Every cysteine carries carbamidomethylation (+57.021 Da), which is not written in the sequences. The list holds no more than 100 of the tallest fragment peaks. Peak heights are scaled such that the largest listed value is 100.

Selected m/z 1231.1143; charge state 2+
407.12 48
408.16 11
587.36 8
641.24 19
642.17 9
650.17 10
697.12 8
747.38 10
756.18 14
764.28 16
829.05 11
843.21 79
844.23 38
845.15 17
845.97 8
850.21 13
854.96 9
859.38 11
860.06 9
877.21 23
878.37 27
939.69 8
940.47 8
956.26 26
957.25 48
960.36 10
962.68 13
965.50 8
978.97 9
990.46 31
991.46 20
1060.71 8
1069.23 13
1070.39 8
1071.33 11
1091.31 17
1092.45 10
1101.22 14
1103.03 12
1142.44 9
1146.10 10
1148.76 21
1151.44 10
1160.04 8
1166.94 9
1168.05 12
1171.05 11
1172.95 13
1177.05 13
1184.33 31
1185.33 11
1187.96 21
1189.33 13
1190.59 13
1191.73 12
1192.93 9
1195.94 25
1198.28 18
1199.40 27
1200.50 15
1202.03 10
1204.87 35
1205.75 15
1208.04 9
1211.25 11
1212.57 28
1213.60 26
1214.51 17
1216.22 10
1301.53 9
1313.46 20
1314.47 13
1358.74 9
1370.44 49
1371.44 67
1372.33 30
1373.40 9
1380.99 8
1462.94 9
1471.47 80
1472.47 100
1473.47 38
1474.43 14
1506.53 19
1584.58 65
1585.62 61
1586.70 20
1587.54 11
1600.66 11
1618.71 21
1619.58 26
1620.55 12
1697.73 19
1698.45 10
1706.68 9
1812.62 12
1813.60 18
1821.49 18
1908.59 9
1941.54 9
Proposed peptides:
#1 MLLYQDIITGDELLSDSFPYK (0.99)
Precursor error: +0.3 ppm
Intensity explained: 40%
Backbone bonds with an ion: 13 of 20
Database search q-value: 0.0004
Neutral mass: 2460.214 Da
Explained peaks: 407.12 [y3] | 408.16 [y3 isotope] | 641.24 [y5] | 642.17 [y5 isotope] | 756.18 [y6] | 764.28 [b6] | 843.21 [y7] | 844.23 [y7 isotope] | 877.21 [b7] | 956.26 [y8] | 990.46 [b8] | 991.46 [b8 isotope] | 1069.23 [y9] | 1070.39 [y9 isotope] | 1091.31 [b9] | 1092.45 [b9 isotope] | 1198.28 [y10] | 1313.46 [y11] | 1314.47 [y11 isotope] | 1370.44 [y12] | 1471.47 [y13] | 1584.58 [y14] | 1585.62 [y14 isotope] | 1600.66 [b14-H2O] | 1618.71 [b14] | 1619.58 [b14 isotope] | 1697.73 [y15] | 1812.62 [y16]

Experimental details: The proteins were cleaved with trypsin. Dissociation method: CID. Fragment masses are of low resolution, good to about 0.5 m/z.